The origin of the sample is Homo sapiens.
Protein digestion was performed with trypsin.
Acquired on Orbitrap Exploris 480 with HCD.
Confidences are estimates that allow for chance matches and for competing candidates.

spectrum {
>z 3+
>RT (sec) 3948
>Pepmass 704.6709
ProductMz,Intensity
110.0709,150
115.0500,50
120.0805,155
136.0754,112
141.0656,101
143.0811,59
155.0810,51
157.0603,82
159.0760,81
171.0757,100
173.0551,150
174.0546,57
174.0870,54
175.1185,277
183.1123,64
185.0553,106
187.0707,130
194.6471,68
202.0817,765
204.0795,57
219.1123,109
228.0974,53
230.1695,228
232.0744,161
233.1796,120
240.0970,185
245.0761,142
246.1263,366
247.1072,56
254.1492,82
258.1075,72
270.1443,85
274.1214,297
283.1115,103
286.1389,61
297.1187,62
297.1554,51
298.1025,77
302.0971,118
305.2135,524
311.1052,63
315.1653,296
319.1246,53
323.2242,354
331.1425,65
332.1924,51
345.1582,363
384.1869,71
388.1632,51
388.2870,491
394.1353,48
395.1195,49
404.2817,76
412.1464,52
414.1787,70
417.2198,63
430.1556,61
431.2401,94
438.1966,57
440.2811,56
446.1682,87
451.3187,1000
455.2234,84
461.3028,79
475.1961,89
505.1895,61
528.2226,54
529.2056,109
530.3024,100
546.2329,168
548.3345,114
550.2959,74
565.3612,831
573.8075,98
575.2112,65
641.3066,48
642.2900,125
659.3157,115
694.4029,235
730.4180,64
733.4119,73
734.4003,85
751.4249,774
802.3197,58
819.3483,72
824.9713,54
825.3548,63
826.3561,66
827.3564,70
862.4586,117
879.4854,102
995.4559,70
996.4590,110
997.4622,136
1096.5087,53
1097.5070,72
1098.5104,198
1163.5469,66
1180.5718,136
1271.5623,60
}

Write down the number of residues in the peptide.
Residue count: 16.

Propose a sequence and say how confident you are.
SNLC[+57.0215]ALC[+57.0215]IGDEQGENK[+304.2071]
Confidence: 99%

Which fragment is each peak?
[(159.0760, "internal-GE-CO"), (173.0551, "internal-GD"), (174.0870, "a2"), (185.0553, "b2-NH3"), (187.0707, "internal-GE"), (202.0817, "b2"), (204.0795, "internal-C[+57.0215]A-CO"), (232.0744, "internal-C[+57.0215]A"), (240.0970, "internal-EQ-H2O"), (245.0761, "internal-DE"), (246.1263, "internal-LC[+57.0215]-CO"), (258.1075, "internal-EQ"), (274.1214, "internal-LC[+57.0215]"), (286.1389, "internal-IGD"), (297.1554, "b3-H2O"), (302.0971, "internal-GDE"), (305.2135, "whole tag"), (315.1653, "b3"), (331.1425, "internal-C[+57.0215]IG"), (345.1582, "internal-LC[+57.0215]A"), (388.1632, "internal-NLC[+57.0215]"), (430.1556, "internal-GDEQ"), (431.2401, "y5-H2O 2+"), (446.1682, "internal-C[+57.0215]IGD"), (451.3187, "y1"), (475.1961, "b4"), (505.1895, "internal-C[+57.0215]ALC[+57.0215]"), (528.2226, "b5-H2O"), (529.2056, "b5-NH3"), (546.2329, "b5"), (548.3345, "y2-NH3"), (565.3612, "y2"), (641.3066, "b6-H2O"), (642.2900, "b6-NH3"), (659.3157, "b6"), (694.4029, "y3"), (733.4119, "y4-H2O"), (734.4003, "y4-NH3"), (751.4249, "y4"), (802.3197, "b7-NH3"), (819.3483, "b7"), (862.4586, "y5-NH3"), (879.4854, "y5"), (1163.5469, "y8-NH3"), (1180.5718, "y8")]

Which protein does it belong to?
Lactotransferrin (LTF, P02788), residues 520 to 535.

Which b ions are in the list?
b2, b3, b4, b5, b6 and b7.